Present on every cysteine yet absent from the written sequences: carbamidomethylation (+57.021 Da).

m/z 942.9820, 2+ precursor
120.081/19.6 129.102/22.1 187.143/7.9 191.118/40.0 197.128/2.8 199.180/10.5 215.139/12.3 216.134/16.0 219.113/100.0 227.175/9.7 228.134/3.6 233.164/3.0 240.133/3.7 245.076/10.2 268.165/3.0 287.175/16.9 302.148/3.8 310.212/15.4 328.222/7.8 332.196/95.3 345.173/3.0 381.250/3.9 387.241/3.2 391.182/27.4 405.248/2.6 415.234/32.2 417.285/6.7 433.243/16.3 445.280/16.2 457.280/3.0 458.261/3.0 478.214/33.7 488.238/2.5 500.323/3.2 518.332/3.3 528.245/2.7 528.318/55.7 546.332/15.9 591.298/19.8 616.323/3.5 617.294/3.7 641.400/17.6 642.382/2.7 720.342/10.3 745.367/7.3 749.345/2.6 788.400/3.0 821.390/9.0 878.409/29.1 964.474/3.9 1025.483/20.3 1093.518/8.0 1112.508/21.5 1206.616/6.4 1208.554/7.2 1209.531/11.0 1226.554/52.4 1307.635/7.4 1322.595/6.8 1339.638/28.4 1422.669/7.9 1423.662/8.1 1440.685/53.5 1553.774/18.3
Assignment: AFIITINSFGTELSKED
Match confidence: 50%
Runners-up: AFIITLNSFGTELSKED, probability 50%
Assignments under the best match:
120.081	imm(F)
187.143	internal-IT-CO
191.118	a2
197.128	internal-IT-H2O
199.180	internal-II-CO
215.139	internal-IT
216.134	internal-SK
219.113	b2
227.175	internal-II
228.134	internal-IN
245.076	y2-H2O
310.212	internal-IIT-H2O
328.222	internal-IIT
332.196	b3
391.182	y3
417.285	a4
445.280	b4
458.261	internal-ELSK
478.214	y4
518.332	a5
528.318	b5-H2O
546.332	b5
591.298	y5
641.400	b6-H2O
720.342	y6
821.390	y7
878.409	y8
1025.483	y9
1112.508	y10
1209.531	y11-NH3
1226.554	y11
1339.638	y12
1422.669	y13-H2O
1423.662	y13-NH3
1440.685	y13
1553.774	y14

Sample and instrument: Sample source (organism): Homo sapiens. The experiment used HCD for fragmentation.